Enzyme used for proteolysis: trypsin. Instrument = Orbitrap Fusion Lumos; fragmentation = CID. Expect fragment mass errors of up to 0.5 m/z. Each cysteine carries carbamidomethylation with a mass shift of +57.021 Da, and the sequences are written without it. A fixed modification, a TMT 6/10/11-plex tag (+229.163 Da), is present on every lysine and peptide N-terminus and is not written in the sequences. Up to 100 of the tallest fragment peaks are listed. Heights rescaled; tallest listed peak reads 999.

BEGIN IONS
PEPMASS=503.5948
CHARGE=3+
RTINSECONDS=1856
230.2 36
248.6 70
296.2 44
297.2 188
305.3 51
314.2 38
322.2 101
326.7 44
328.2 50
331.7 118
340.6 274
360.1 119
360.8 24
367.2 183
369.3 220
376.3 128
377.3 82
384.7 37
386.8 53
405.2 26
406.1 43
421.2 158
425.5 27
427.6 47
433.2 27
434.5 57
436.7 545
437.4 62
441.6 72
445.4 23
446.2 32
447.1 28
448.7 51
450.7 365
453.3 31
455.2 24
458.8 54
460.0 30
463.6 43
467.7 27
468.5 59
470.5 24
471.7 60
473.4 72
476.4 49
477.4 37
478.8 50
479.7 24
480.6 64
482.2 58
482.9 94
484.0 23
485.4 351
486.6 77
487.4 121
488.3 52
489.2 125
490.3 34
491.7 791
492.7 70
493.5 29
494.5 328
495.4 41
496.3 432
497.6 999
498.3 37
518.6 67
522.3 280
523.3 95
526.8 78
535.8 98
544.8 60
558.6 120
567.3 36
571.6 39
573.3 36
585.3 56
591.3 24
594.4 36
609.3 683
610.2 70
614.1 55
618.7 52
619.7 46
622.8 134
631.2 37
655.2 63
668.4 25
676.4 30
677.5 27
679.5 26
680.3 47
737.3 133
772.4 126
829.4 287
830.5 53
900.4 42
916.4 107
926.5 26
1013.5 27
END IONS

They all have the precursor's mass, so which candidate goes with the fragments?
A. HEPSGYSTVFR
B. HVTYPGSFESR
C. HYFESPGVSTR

HEPSGYSTVFR, candidate A. Matching b and y ions: 25 for A, 6 for B and 7 for C.

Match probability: 0.99
What each peak is: b3++ = 297.2; y2 = 322.2; b4++ = 340.6; b5-H2O++ = 360.1; b1 = 367.2; b5++ = 369.3; y3 = 421.2; b6++ = 450.7; b7-H2O++ = 485.4; b7++ = 494.5; b2 = 496.3; parent-H2O+++ = 497.6; y4 = 522.3; y4 isotope = 523.3; b8-H2O++ = 535.8; y5 = 609.3; y5 isotope = 610.2; b4 = 680.3; b5 = 737.3; y6 = 772.4; y7 = 829.4; y7 isotope = 830.5; b6 = 900.4; y8 = 916.4; y9 = 1013.5